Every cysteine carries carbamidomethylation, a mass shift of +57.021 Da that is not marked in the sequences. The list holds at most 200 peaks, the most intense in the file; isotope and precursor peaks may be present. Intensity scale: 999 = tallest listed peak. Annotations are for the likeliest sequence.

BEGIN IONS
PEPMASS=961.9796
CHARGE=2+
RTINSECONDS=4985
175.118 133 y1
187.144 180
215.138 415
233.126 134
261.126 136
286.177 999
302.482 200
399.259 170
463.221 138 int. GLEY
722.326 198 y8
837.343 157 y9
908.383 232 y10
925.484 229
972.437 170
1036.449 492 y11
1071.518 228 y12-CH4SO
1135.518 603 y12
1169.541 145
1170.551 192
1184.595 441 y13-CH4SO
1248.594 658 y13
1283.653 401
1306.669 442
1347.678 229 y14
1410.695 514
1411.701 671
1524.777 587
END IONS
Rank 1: LGLEYVIVQADAGAM[Oxidation]GGSR (0.90)
Modified residues: oxidation on M15 | Molecular formula: C82H135N23O28S | Theoretical neutral mass: 1921.9568 Da | Precursor mass error: -6.3 ppm | Share of listed intensity explained: 39% | Cleavages seen: 8 of 18 | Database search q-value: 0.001 | Observed mass: 1921.945 Da
Probably mixed in: TLALLGALEDSHGVQELR/2 at m/z 961.52, with b2 = 215.138; b3 = 286.177; b4 = 399.259; y8 = 925.484; y13 = 1410.695

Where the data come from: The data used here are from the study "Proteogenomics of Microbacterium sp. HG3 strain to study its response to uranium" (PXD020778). Biological source: Microbacterium sp. Conditions of this sample: strain: HG3. Protease: trypsin. Spectra from Q Exactive HF.